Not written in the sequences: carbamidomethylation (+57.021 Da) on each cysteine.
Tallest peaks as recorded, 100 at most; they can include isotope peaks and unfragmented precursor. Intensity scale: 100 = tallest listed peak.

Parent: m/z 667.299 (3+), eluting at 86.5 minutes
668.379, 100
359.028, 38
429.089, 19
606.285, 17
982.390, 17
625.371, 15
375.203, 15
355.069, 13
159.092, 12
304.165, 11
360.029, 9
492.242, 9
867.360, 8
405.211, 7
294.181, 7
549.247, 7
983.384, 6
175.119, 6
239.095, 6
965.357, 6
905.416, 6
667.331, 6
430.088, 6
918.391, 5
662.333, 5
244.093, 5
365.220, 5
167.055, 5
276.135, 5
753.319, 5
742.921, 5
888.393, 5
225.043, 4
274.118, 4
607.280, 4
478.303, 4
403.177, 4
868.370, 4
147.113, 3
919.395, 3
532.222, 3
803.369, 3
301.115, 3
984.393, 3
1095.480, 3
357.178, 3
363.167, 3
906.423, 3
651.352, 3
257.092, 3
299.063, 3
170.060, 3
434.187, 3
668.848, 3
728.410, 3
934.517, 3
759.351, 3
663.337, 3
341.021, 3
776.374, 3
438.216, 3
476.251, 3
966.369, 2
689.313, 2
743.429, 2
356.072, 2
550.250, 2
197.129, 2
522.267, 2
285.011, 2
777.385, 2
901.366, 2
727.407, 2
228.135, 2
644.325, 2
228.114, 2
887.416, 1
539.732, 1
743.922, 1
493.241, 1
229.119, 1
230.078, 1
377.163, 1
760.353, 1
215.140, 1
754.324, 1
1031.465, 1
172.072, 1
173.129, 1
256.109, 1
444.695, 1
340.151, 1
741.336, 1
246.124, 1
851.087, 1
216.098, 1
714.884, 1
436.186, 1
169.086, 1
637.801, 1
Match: WSFQLNELDNM(ox)NSTER
Reliability: firm
Other possibilities: nothing close
Modifications: oxidation on M11 | Chemical formula: C84H126N24O31S | Monoisotopic mass: 1998.8742 Da | Intensity explained: 36% | Protein: AT-rich interactive domain-containing protein 4A (ARID4A, P29374) | Protein positions: 1170-1185 | Order not fixed by the main ion series: W1-S2, F3-Q4
Peak assignments: 159.092 (imm. W) | 175.119 (y1) | 246.124 (a2) | 256.109 (b2-H2O) | 274.118 (b2) | 304.165 (y2) | 357.178 (internal LNE) | 363.167 (internal SFQ) | 377.163 (y6++) | 403.177 (b3-H2O) | 405.211 (y3) | 434.187 (y7++) | 476.251 (internal SFQL) | 492.242 (y4) | 493.241 (y4 M+1) | 532.222 (b4-NH3) | 539.732 (y9-NH3++) | 549.247 (b4) | 550.250 (b4 M+1) | 606.285 (y5) | 644.325 (b5-H2O) | 662.333 (b5) | 663.337 (b5 M+1) | 753.319 (y6) | 754.324 (y6 M+1) | 759.351 (b6-NH3) | 760.353 (b6-NH3 M+1) | 776.374 (b6) | 777.385 (b6 M+1) | 803.369 (y7-CH4SO) | 867.360 (y7) | 868.370 (y7 M+1) | 888.393 (b7-NH3) | 905.416 (b7) | 906.423 (b7 M+1) | 918.391 (y8-CH4SO) | 919.395 (y8-CH4SO M+1) | 965.357 (y8-NH3) | 982.390 (y8) | 983.384 (y8 M+1) | 984.393 (y8 M+2) | 1095.480 (y9)

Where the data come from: Taxon: Homo sapiens. Sample details: strain: U2OS; treatment: hydroxyurea; time: 24 h; extract: His10-SUMO-2 conjugate purification (denaturing). The protease here was trypsin. Tandem mass spectra were obtained by HCD.